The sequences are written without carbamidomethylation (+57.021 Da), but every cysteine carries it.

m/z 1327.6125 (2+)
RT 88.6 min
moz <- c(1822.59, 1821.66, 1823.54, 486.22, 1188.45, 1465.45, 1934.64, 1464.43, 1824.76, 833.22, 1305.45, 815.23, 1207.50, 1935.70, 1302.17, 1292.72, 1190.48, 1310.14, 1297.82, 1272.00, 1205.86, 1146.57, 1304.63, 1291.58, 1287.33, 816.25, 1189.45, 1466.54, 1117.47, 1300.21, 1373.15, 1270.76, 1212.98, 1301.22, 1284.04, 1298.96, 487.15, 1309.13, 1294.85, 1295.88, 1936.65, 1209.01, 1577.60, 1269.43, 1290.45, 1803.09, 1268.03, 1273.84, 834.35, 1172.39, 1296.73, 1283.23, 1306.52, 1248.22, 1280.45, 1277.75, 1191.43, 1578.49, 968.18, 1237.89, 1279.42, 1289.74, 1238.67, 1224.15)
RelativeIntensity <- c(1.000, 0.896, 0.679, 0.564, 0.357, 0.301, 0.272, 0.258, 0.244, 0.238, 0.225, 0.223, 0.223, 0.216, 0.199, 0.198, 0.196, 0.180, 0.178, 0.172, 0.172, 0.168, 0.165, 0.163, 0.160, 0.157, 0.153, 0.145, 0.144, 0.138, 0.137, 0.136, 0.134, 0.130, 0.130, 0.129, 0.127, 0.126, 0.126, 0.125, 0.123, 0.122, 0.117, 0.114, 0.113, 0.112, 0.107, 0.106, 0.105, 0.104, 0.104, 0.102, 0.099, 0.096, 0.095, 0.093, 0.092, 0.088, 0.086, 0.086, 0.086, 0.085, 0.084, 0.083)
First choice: YYETYLPFLFEACNDEIPDVR
Est. probability: 90%
Chemical formula: C123H172N26O38S
Precursor mass error: +2.2 ppm
Bond coverage: 7 of 20
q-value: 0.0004
Neutral mass: 2653.210 Da
Residues whose order the peaks leave open: Y1-Y5, P7-F8, F10-E11, C13-I17, P18-R21
Peak annotations: 486.22 is y_4; 487.15 is y_4+i; 815.23 is b_6-H2O; 833.22 is b_6; 834.35 is b_6+i; 968.18 is y_16^2; 1117.47 is y_9; 1172.39 is b_9-H2O; 1188.45 is y_10; 1189.45 is y_10+i; 1190.48 is b_9; 1191.43 is b_9+i; 1464.43 is y_12; 1577.60 is y_13; 1578.49 is y_13+i; 1821.66 is y_15; 1822.59 is y_15+i; 1934.64 is y_16; 1935.70 is y_16+i

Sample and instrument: The digesting enzyme was trypsin. Fragment ions were generated by CID. Expect fragment mass errors of up to 0.5 m/z.